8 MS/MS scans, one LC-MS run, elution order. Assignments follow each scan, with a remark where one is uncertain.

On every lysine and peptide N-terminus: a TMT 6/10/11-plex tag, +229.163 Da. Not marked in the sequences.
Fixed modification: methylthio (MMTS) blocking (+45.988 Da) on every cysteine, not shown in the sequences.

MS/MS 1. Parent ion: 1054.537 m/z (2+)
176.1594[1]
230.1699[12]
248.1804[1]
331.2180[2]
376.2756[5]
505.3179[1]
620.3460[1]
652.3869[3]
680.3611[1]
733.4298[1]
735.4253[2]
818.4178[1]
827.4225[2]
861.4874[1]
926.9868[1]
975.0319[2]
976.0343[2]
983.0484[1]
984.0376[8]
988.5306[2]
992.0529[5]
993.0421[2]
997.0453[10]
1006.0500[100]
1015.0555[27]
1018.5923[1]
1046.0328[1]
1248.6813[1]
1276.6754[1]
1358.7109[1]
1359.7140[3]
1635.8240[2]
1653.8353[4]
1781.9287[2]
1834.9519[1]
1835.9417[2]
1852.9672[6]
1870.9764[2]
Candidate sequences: {"TTSTLQREET(ph)FEK": 0.90}
Interpreted peaks:
176.1594[1] "unassigned"
230.1699[12] "tag ion"
248.1804[1] "unassigned"
331.2180[2] "b1"
376.2756[5] "y1"
505.3179[1] "y2"
620.3460[1] "b4"
652.3869[3] "y3"
680.3611[1] "unassigned"
733.4298[1] "b5"
735.4253[2] "y4-H3PO4"
818.4178[1] "unassigned"
827.4225[2] "unassigned"
861.4874[1] "b6"
926.9868[1] "unassigned"
975.0319[2] "unassigned"
976.0343[2] "unassigned"
983.0484[1] "unassigned"
984.0376[8] "unassigned"
988.5306[2] "unassigned"
992.0529[5] "unassigned"
993.0421[2] "unassigned"
997.0453[10] "unassigned"
1006.0500[100] "unassigned"
1015.0555[27] "unassigned"
1018.5923[1] "unassigned"
1046.0328[1] "parent-NH3²⁺"
1248.6813[1] "unassigned"
1276.6754[1] "unassigned"
1358.7109[1] "b10-H3PO4"
1359.7140[3] "unassigned"
1635.8240[2] "unassigned"
1653.8353[4] "unassigned"
1781.9287[2] "unassigned"
1834.9519[1] "unassigned"
1835.9417[2] "unassigned"
1852.9672[6] "unassigned"
1870.9764[2] "unassigned"

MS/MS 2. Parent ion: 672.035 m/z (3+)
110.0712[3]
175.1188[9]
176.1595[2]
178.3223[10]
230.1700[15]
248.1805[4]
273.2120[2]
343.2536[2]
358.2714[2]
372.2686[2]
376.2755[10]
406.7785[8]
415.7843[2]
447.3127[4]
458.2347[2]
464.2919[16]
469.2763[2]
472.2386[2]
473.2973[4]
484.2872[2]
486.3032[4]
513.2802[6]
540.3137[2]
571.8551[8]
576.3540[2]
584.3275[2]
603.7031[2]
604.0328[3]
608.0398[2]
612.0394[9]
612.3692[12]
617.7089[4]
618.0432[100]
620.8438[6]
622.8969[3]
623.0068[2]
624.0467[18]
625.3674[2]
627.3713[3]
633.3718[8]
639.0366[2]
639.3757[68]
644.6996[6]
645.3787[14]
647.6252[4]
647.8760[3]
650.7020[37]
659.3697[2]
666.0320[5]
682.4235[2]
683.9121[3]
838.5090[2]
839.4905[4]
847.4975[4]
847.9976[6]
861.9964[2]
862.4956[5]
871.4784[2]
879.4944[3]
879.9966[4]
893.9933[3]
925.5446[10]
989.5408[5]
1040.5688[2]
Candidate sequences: {"RKS(ph)DSGVM(ox)LPTLR": 0.99}
Interpreted peaks:
110.0712[3] "unassigned"
175.1188[9] "y1"
176.1595[2] "unassigned"
178.3223[10] "unassigned"
230.1700[15] "tag ion"
248.1805[4] "unassigned"
273.2120[2] "unassigned"
343.2536[2] "unassigned"
358.2714[2] "unassigned"
372.2686[2] "b2²⁺"
376.2755[10] "unassigned"
406.7785[8] "b3-H3PO4²⁺"
415.7843[2] "unassigned"
447.3127[4] "unassigned"
458.2347[2] "unassigned"
464.2919[16] "b4-H3PO4²⁺"
469.2763[2] "y4-NH3"
472.2386[2] "unassigned"
473.2973[4] "unassigned"
484.2872[2] "unassigned"
486.3032[4] "y4"
513.2802[6] "b4²⁺"
540.3137[2] "unassigned"
571.8551[8] "unassigned"
576.3540[2] "unassigned"
584.3275[2] "unassigned"
603.7031[2] "unassigned"
604.0328[3] "unassigned"
608.0398[2] "unassigned"
612.0394[9] "unassigned"
612.3692[12] "unassigned"
617.7089[4] "unassigned"
618.0432[100] "unassigned"
620.8438[6] "unassigned"
622.8969[3] "unassigned"
623.0068[2] "unassigned"
624.0467[18] "unassigned"
625.3674[2] "unassigned"
627.3713[3] "unassigned"
633.3718[8] "unassigned"
639.0366[2] "unassigned"
639.3757[68] "parent-H3PO4³⁺"
644.6996[6] "unassigned"
645.3787[14] "unassigned"
647.6252[4] "unassigned"
647.8760[3] "unassigned"
650.7020[37] "parent-CH4SO³⁺"
659.3697[2] "b8-H3PO4²⁺"
666.0320[5] "parent-H2O³⁺"
682.4235[2] "y6-CH4SO"
683.9121[3] "unassigned"
838.5090[2] "y8-CH4SO"
839.4905[4] "unassigned"
847.4975[4] "unassigned"
847.9976[6] "unassigned"
861.9964[2] "unassigned"
862.4956[5] "unassigned"
871.4784[2] "unassigned"
879.4944[3] "unassigned"
879.9966[4] "unassigned"
893.9933[3] "unassigned"
925.5446[10] "y9-CH4SO"
989.5408[5] "y9"
1040.5688[2] "y10-CH4SO"

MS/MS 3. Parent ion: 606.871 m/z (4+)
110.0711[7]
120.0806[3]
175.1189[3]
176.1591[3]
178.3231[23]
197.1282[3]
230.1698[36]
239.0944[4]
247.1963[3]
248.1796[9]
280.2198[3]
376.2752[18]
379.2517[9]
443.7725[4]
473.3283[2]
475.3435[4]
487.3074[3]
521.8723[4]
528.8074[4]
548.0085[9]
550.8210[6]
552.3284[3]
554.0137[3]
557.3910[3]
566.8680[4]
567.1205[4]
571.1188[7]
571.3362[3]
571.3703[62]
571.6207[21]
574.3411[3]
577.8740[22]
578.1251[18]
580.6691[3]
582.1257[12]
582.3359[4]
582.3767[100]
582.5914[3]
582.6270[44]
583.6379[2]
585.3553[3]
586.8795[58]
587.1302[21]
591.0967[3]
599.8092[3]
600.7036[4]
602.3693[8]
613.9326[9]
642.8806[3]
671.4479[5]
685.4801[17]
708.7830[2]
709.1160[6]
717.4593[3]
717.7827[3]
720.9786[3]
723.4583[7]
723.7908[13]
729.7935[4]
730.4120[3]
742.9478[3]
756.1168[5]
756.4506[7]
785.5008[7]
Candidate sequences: {"KTS(ph)EVDLAKPLVK": 0.80, "KT(ph)SEVDLAKPLVK": 0.20}
Interpreted peaks under the best match:
110.0711[7] "unassigned"
120.0806[3] "unassigned"
175.1189[3] "unassigned"
176.1591[3] "unassigned"
178.3231[23] "unassigned"
197.1282[3] "unassigned"
230.1698[36] "tag ion"
239.0944[4] "unassigned"
247.1963[3] "unassigned"
248.1796[9] "unassigned"
280.2198[3] "unassigned"
376.2752[18] "y1"
379.2517[9] "b3-H3PO4²⁺"
443.7725[4] "b4-H3PO4²⁺"
473.3283[2] "unassigned"
475.3435[4] "y2"
487.3074[3] "unassigned"
521.8723[4] "y5²⁺"
528.8074[4] "unassigned"
548.0085[9] "unassigned"
550.8210[6] "b6-H3PO4²⁺"
552.3284[3] "unassigned"
554.0137[3] "unassigned"
557.3910[3] "y6²⁺"
566.8680[4] "unassigned"
567.1205[4] "unassigned"
571.1188[7] "unassigned"
571.3362[3] "unassigned"
571.3703[62] "unassigned"
571.6207[21] "unassigned"
574.3411[3] "unassigned"
577.8740[22] "unassigned"
578.1251[18] "unassigned"
580.6691[3] "b9³⁺"
582.1257[12] "unassigned"
582.3359[4] "unassigned"
582.3767[100] "parent-H3PO4⁴⁺"
582.5914[3] "unassigned"
582.6270[44] "parent-H3PO4⁴⁺ 13C"
583.6379[2] "unassigned"
585.3553[3] "unassigned"
586.8795[58] "unassigned"
587.1302[21] "unassigned"
591.0967[3] "unassigned"
599.8092[3] "b6²⁺"
600.7036[4] "unassigned"
602.3693[8] "parent-H2O⁴⁺"
613.9326[9] "y7²⁺"
642.8806[3] "b8-H3PO4²⁺"
671.4479[5] "y8²⁺"
685.4801[17] "y4"
708.7830[2] "unassigned"
709.1160[6] "unassigned"
717.4593[3] "unassigned"
717.7827[3] "unassigned"
720.9786[3] "y9²⁺"
723.4583[7] "unassigned"
723.7908[13] "unassigned"
729.7935[4] "unassigned"
730.4120[3] "unassigned"
742.9478[3] "unassigned"
756.1168[5] "unassigned"
756.4506[7] "unassigned"
785.5008[7] "y10²⁺"

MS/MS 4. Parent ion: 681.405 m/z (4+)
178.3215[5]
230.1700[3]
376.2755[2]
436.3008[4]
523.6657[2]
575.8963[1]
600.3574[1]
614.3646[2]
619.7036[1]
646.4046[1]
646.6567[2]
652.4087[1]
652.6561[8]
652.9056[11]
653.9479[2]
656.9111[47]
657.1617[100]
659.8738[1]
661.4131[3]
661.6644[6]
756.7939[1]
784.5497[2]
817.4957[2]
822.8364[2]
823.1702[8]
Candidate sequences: {"KIS(ph)ASEFDRPLRPIVVK": 0.50, "KISAS(ph)EFDRPLRPIVVK": 0.40}
Interpreted peaks under the best match:
178.3215[5] "unassigned"
230.1700[3] "tag ion"
376.2755[2] "y1"
436.3008[4] "y9³⁺"
523.6657[2] "y11³⁺"
575.8963[1] "y8²⁺"
600.3574[1] "unassigned"
614.3646[2] "unassigned"
619.7036[1] "unassigned"
646.4046[1] "unassigned"
646.6567[2] "unassigned"
652.4087[1] "unassigned"
652.6561[8] "unassigned"
652.9056[11] "unassigned"
653.9479[2] "y9²⁺"
656.9111[47] "parent-H3PO4⁴⁺"
657.1617[100] "parent-H3PO4⁴⁺ 13C"
659.8738[1] "b8-H3PO4²⁺"
661.4131[3] "unassigned"
661.6644[6] "unassigned"
756.7939[1] "unassigned"
784.5497[2] "y5"
817.4957[2] "unassigned"
822.8364[2] "unassigned"
823.1702[8] "unassigned"

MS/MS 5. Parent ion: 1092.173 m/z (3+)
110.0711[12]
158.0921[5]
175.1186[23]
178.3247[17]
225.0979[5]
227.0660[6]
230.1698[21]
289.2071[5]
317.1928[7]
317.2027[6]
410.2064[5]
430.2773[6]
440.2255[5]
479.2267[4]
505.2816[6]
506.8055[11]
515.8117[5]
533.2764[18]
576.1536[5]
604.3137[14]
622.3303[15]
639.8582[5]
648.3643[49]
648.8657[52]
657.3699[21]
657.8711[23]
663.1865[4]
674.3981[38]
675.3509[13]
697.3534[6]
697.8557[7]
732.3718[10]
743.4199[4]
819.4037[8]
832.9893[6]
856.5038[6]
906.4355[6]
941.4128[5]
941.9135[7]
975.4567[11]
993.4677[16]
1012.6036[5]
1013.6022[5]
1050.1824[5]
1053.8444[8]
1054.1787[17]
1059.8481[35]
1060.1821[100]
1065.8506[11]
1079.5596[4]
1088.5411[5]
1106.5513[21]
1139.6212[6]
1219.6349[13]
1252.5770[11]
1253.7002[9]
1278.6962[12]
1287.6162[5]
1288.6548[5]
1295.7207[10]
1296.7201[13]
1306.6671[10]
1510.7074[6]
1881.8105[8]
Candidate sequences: {"SSEAAGSSSLISHCSSDPADRLS(ph)PFLAAR": 0.99}
Interpreted peaks:
110.0711[12] "imm H"
158.0921[5] "y1-NH3"
175.1186[23] "y1"
178.3247[17] "unassigned"
225.0979[5] "internal SH"
227.0660[6] "unassigned"
230.1698[21] "tag ion"
289.2071[5] "a1"
317.1928[7] "y3"
317.2027[6] "b1"
410.2064[5] "unassigned"
430.2773[6] "y4"
440.2255[5] "internal PADR"
479.2267[4] "unassigned"
505.2816[6] "a3"
506.8055[11] "y9-H3PO4²⁺"
515.8117[5] "unassigned"
533.2764[18] "b3"
576.1536[5] "unassigned"
604.3137[14] "b4"
622.3303[15] "unassigned"
639.8582[5] "unassigned"
648.3643[49] "y12-H3PO4²⁺"
648.8657[52] "y12-H3PO4²⁺ 13C"
657.3699[21] "y6-NH3"
657.8711[23] "unassigned"
663.1865[4] "unassigned"
674.3981[38] "y6"
675.3509[13] "b5"
697.3534[6] "y12²⁺"
697.8557[7] "y12²⁺ 13C"
732.3718[10] "b6"
743.4199[4] "y7-H3PO4"
819.4037[8] "b7"
832.9893[6] "unassigned"
856.5038[6] "y8-H3PO4"
906.4355[6] "b8"
941.4128[5] "b17²⁺"
941.9135[7] "b17²⁺ 13C"
975.4567[11] "b9-H2O"
993.4677[16] "b9"
1012.6036[5] "y9-H3PO4"
1013.6022[5] "y9-H3PO4 13C"
1050.1824[5] "unassigned"
1053.8444[8] "unassigned"
1054.1787[17] "unassigned"
1059.8481[35] "unassigned"
1060.1821[100] "unassigned"
1065.8506[11] "unassigned"
1079.5596[4] "unassigned"
1088.5411[5] "b10-H2O"
1106.5513[21] "b10"
1139.6212[6] "unassigned"
1219.6349[13] "b11"
1252.5770[11] "unassigned"
1253.7002[9] "unassigned"
1278.6962[12] "unassigned"
1287.6162[5] "unassigned"
1288.6548[5] "b12-H2O"
1295.7207[10] "y12-H3PO4"
1296.7201[13] "y12-H3PO4 13C"
1306.6671[10] "b12"
1510.7074[6] "unassigned"
1881.8105[8] "b17"

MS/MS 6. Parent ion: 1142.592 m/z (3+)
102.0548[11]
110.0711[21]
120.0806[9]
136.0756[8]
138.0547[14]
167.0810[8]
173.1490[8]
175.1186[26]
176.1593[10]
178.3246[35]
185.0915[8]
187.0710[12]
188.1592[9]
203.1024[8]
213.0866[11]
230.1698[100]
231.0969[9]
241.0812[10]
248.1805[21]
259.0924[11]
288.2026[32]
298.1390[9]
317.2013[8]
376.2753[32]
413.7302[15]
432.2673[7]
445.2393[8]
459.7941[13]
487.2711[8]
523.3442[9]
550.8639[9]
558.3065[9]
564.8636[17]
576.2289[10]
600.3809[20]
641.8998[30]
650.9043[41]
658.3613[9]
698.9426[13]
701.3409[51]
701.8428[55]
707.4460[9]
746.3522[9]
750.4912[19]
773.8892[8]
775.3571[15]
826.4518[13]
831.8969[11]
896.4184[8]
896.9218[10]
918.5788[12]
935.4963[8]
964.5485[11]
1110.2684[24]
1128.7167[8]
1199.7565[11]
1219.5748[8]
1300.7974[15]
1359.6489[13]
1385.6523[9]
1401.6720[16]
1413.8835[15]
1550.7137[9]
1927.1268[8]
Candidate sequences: {"YKPAPLATLPSTLDPAEYDVS(ph)PETRR": 0.90}
Interpreted peaks:
102.0548[11] "imm E"
110.0711[21] "unassigned"
120.0806[9] "unassigned"
136.0756[8] "imm Y"
138.0547[14] "unassigned"
167.0810[8] "unassigned"
173.1490[8] "unassigned"
175.1186[26] "y1"
176.1593[10] "unassigned"
178.3246[35] "unassigned"
185.0915[8] "unassigned"
187.0710[12] "unassigned"
188.1592[9] "unassigned"
203.1024[8] "unassigned"
213.0866[11] "unassigned"
230.1698[100] "tag ion"
231.0969[9] "unassigned"
241.0812[10] "unassigned"
248.1805[21] "unassigned"
259.0924[11] "unassigned"
288.2026[32] "unassigned"
298.1390[9] "internal PAE"
317.2013[8] "unassigned"
376.2753[32] "unassigned"
413.7302[15] "y7-H3PO4²⁺"
432.2673[7] "y3"
445.2393[8] "unassigned"
459.7941[13] "b4²⁺"
487.2711[8] "unassigned"
523.3442[9] "unassigned"
550.8639[9] "unassigned"
558.3065[9] "unassigned"
564.8636[17] "b6²⁺"
576.2289[10] "internal PAEYD"
600.3809[20] "b7²⁺"
641.8998[30] "b8-H2O²⁺"
650.9043[41] "b8²⁺"
658.3613[9] "y5"
698.9426[13] "unassigned"
701.3409[51] "y12-H3PO4²⁺"
701.8428[55] "y12-H3PO4²⁺ 13C"
707.4460[9] "b9²⁺"
746.3522[9] "unassigned"
750.4912[19] "b2"
773.8892[8] "unassigned"
775.3571[15] "unassigned"
826.4518[13] "y7-H3PO4"
831.8969[11] "unassigned"
896.4184[8] "unassigned"
896.9218[10] "unassigned"
918.5788[12] "b4"
935.4963[8] "unassigned"
964.5485[11] "unassigned"
1110.2684[24] "unassigned"
1128.7167[8] "b6"
1199.7565[11] "b7"
1219.5748[8] "unassigned"
1300.7974[15] "b8"
1359.6489[13] "unassigned"
1385.6523[9] "unassigned"
1401.6720[16] "y12-H3PO4"
1413.8835[15] "b9"
1550.7137[9] "unassigned"
1927.1268[8] "b14"

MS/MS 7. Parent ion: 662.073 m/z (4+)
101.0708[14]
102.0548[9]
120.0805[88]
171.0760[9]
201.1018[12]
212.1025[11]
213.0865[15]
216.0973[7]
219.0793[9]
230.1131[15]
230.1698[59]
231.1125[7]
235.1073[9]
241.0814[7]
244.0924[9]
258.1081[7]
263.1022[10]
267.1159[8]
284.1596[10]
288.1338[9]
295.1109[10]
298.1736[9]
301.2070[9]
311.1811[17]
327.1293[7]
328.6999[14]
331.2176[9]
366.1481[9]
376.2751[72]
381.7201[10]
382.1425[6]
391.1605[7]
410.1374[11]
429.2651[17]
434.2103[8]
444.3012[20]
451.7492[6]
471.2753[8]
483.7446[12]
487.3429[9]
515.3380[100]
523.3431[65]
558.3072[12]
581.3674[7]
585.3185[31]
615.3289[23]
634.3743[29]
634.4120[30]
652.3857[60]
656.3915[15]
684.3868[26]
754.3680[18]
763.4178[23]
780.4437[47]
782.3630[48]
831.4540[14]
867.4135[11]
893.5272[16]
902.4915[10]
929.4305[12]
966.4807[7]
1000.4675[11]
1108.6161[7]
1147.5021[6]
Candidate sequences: {"ATS(ph)NVFAM(ox)FDQSQIQEFK": 0.70, "AT(ph)SNVFAM(ox)FDQSQIQEFK": 0.30}
Interpreted peaks under the best match:
101.0708[14] "imm Q"
102.0548[9] "imm E"
120.0805[88] "imm F"
171.0760[9] "unassigned"
201.1018[12] "unassigned"
212.1025[11] "unassigned"
213.0865[15] "unassigned"
216.0973[7] "internal QS"
219.0793[9] "internal AM(ox)"
230.1131[15] "internal QE-CO"
230.1698[59] "tag ion"
231.1125[7] "unassigned"
235.1073[9] "internal FD-CO"
241.0814[7] "unassigned"
244.0924[9] "internal DQ"
258.1081[7] "internal QE"
263.1022[10] "internal FD"
267.1159[8] "internal M(ox)F-CO"
284.1596[10] "unassigned"
288.1338[9] "unassigned"
295.1109[10] "internal M(ox)F"
298.1736[9] "unassigned"
301.2070[9] "b1"
311.1811[17] "unassigned"
327.1293[7] "unassigned"
328.6999[14] "unassigned"
331.2176[9] "unassigned"
366.1481[9] "internal FAM(ox)"
376.2751[72] "y1"
381.7201[10] "y4-H2O²⁺"
382.1425[6] "unassigned"
391.1605[7] "internal FDQ"
410.1374[11] "internal M(ox)FD"
429.2651[17] "unassigned"
434.2103[8] "unassigned"
444.3012[20] "unassigned"
451.7492[6] "unassigned"
471.2753[8] "b3-H3PO4"
483.7446[12] "unassigned"
487.3429[9] "unassigned"
515.3380[100] "unassigned"
523.3431[65] "y2"
558.3072[12] "unassigned"
581.3674[7] "unassigned"
585.3185[31] "b4-H3PO4"
615.3289[23] "unassigned"
634.3743[29] "y3-H2O"
634.4120[30] "unassigned"
652.3857[60] "y3"
656.3915[15] "unassigned"
684.3868[26] "b5-H3PO4"
754.3680[18] "a5"
763.4178[23] "y4-NH3"
780.4437[47] "y4"
782.3630[48] "b5"
831.4540[14] "b6-H3PO4"
867.4135[11] "unassigned"
893.5272[16] "y5"
902.4915[10] "b7-H3PO4"
929.4305[12] "b6"
966.4807[7] "unassigned"
1000.4675[11] "b7"
1108.6161[7] "y7"
1147.5021[6] "b8"

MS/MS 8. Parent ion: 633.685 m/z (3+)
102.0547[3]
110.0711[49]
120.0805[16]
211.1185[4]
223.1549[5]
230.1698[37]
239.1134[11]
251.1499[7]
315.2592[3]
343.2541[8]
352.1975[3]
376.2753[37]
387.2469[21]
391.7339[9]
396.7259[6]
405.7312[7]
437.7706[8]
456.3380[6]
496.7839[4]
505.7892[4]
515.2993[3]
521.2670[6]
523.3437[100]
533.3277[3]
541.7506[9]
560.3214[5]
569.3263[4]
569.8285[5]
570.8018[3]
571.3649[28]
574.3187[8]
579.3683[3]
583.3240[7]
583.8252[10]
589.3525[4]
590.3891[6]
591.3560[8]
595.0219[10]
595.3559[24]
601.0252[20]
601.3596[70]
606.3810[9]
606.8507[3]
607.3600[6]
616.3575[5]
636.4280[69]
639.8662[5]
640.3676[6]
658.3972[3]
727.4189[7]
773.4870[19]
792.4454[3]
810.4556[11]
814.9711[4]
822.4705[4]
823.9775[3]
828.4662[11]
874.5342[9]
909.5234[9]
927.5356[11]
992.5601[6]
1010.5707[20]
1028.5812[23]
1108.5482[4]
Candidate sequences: {"LLDSS(ph)TVTHLFK": 0.75, "LLDSST(ph)VTHLFK": 0.15}
Interpreted peaks under the best match:
102.0547[3] "unassigned"
110.0711[49] "imm H"
120.0805[16] "imm F"
211.1185[4] "internal TH-CO"
223.1549[5] "internal HL-CO"
230.1698[37] "tag ion"
239.1134[11] "internal TH"
251.1499[7] "internal HL"
315.2592[3] "a1"
343.2541[8] "b1"
352.1975[3] "internal THL"
376.2753[37] "y1"
387.2469[21] "y4²⁺"
391.7339[9] "unassigned"
396.7259[6] "unassigned"
405.7312[7] "unassigned"
437.7706[8] "y5²⁺"
456.3380[6] "b2"
496.7839[4] "unassigned"
505.7892[4] "unassigned"
515.2993[3] "unassigned"
521.2670[6] "unassigned"
523.3437[100] "y2"
533.3277[3] "unassigned"
541.7506[9] "unassigned"
560.3214[5] "unassigned"
569.3263[4] "unassigned"
569.8285[5] "unassigned"
570.8018[3] "unassigned"
571.3649[28] "b3"
574.3187[8] "unassigned"
579.3683[3] "unassigned"
583.3240[7] "b9-H3PO4²⁺"
583.8252[10] "b9-H3PO4²⁺ 13C"
589.3525[4] "unassigned"
590.3891[6] "unassigned"
591.3560[8] "unassigned"
595.0219[10] "unassigned"
595.3559[24] "unassigned"
601.0252[20] "parent-H3PO4³⁺"
601.3596[70] "unassigned"
606.3810[9] "unassigned"
606.8507[3] "unassigned"
607.3600[6] "unassigned"
616.3575[5] "unassigned"
636.4280[69] "y3"
639.8662[5] "b10-H3PO4²⁺"
640.3676[6] "b10-H3PO4²⁺ 13C"
658.3972[3] "b4"
727.4189[7] "b5-H3PO4"
773.4870[19] "y4"
792.4454[3] "unassigned"
810.4556[11] "unassigned"
814.9711[4] "unassigned"
822.4705[4] "unassigned"
823.9775[3] "unassigned"
828.4662[11] "b6-H3PO4"
874.5342[9] "y5"
909.5234[9] "unassigned"
927.5356[11] "b7-H3PO4"
992.5601[6] "unassigned"
1010.5707[20] "unassigned"
1028.5812[23] "b8-H3PO4"
1108.5482[4] "b8-H2O"

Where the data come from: Sample source (organism): Mus musculus. Conditions of this sample: strain: C57BL/6J; material: quadriceps muscle; extract: TiO2 phosphopeptide enrichment (acetyl-lysine flow-through); sex: female; mixed groups: young, aged, aged + Corylin, pooled reference. The digestion used trypsin. Run on Orbitrap Fusion Lumos.